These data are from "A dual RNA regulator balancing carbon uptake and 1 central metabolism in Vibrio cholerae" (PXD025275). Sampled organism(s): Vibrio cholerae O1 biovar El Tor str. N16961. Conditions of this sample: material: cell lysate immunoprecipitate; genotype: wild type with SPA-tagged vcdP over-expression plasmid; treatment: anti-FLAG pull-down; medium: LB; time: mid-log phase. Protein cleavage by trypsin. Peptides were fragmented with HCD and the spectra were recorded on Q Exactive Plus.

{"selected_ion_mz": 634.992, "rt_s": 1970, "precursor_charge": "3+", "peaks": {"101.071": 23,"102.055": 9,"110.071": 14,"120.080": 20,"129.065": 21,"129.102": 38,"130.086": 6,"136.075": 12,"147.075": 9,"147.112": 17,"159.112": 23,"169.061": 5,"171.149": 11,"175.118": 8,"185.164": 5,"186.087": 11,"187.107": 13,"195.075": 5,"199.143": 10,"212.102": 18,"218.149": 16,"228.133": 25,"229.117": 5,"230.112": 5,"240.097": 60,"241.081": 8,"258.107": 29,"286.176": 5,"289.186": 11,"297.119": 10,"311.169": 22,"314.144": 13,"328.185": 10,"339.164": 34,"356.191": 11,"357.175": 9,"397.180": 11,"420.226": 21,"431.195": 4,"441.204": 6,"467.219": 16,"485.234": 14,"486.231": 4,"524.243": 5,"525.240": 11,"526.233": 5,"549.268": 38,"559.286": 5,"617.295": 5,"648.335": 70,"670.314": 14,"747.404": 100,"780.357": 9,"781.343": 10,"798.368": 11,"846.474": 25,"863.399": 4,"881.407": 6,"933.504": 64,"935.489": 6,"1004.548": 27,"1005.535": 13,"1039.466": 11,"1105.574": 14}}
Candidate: EQVQGQQTASVVVEMAAK, very high
Modified residues: none
Theoretical neutral mass: 1901.9517 Da
Bond coverage: 15 of 17
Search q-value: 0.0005
Taxon: Vibrio cholerae
Neutral mass: 1901.954 Da
Peak labels: 747.404 (y7); 648.335 (y6); 933.504 (y9); 240.097 (b2-H2O); 129.102 (y1-H2O); 549.268 (y5); 339.164 (b3-H2O); 258.107 (b2); 1004.548 (y10); 228.133 (internal QV); 846.474 (y8); 101.071 (immonium Q); 159.112 (internal SV-CO); 420.226 (y4); 147.112 (y1); 218.149 (y2); 467.219 (b4-H2O); 670.314 (b6); 485.234 (b4); 314.144 (internal QGQ); 187.107 (internal SV); 798.368 (b7); 289.186 (y3); 171.149 (internal VV-CO); 186.087 (internal QG); 356.191 (internal QVQ); 781.343 (b7-NH3); 328.185 (internal VVE); 199.143 (internal VV); 780.357 (b7-H2O); 357.175 (b3); 102.055 (a1); 241.081 (b2-NH3); 881.407 (b8-H2O); 130.086 (y1-NH3); 524.243 (b5-H2O); 229.117 (internal VE); 286.176 (internal SVV); 230.112 (a2); 431.195 (internal VEMA)